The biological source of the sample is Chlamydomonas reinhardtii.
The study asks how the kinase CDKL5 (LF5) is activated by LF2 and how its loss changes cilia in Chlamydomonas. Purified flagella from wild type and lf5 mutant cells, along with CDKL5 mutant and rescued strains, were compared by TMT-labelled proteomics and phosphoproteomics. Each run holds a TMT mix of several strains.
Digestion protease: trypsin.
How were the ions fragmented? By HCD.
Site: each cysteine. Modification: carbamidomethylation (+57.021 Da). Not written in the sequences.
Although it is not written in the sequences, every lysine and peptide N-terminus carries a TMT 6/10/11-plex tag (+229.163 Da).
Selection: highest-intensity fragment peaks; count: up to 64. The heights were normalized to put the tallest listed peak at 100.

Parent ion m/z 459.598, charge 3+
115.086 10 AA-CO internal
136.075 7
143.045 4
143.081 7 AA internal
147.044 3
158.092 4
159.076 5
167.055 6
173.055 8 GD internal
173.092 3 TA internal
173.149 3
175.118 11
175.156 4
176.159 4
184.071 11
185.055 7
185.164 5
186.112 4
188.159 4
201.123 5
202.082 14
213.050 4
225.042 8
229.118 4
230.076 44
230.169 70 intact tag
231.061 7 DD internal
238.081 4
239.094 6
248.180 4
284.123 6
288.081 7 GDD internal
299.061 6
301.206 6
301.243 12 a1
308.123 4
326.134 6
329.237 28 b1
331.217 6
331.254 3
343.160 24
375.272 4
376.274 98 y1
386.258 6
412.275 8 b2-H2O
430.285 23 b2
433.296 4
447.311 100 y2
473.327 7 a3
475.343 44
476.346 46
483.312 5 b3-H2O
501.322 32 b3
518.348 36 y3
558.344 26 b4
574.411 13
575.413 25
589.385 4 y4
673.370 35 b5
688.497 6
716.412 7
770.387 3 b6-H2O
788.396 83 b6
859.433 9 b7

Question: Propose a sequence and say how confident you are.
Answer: VTAGDDAAAK (secure, 99%)

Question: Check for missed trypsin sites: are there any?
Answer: There are none.

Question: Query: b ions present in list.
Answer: b1, b2, b3, b4, b5, b6 and b7.